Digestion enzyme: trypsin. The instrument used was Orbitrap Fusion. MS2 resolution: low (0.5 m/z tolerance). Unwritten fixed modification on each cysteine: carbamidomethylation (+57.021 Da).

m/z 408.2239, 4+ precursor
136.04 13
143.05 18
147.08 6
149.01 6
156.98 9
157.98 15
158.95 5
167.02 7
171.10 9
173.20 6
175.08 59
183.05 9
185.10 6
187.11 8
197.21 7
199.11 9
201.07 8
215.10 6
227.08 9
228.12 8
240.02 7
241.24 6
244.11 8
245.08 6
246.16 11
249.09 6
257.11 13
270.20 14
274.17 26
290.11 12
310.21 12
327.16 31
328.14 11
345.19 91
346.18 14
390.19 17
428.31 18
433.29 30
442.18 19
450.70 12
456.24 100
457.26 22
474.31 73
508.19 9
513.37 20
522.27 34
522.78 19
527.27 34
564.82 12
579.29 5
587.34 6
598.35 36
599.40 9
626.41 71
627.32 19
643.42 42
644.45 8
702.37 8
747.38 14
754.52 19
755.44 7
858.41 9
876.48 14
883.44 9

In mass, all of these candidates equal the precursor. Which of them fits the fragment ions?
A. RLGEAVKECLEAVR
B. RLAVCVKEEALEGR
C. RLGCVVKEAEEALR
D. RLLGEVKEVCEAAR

(A)
The number of matched b and y ions is 20 for A, 6 for B, 7 for C and 5 for D.

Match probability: 99%
Labelled peaks: 456.24 (b4); 345.19 (y3); 474.31 (y4); 626.41 (b6); 175.08 (y1); 643.42 (b11^2); 598.35 (a6); 527.27 (b5); 522.27 (b9^2); 327.16 (b3); 433.29 (b8-H2O^2); 274.17 (y2); 513.37 (b9-H2O^2); 442.18 (b8^2); 754.52 (b7); 627.32 (b6 iso1); 270.20 (b2); 747.38 (y6); 876.48 (y7); 257.11 (y2-NH3); 310.21 (b3-NH3); 883.44 (b8); 858.41 (y7-H2O); 755.44 (b7 iso1); 587.34 (y5); 173.20 (y3^2)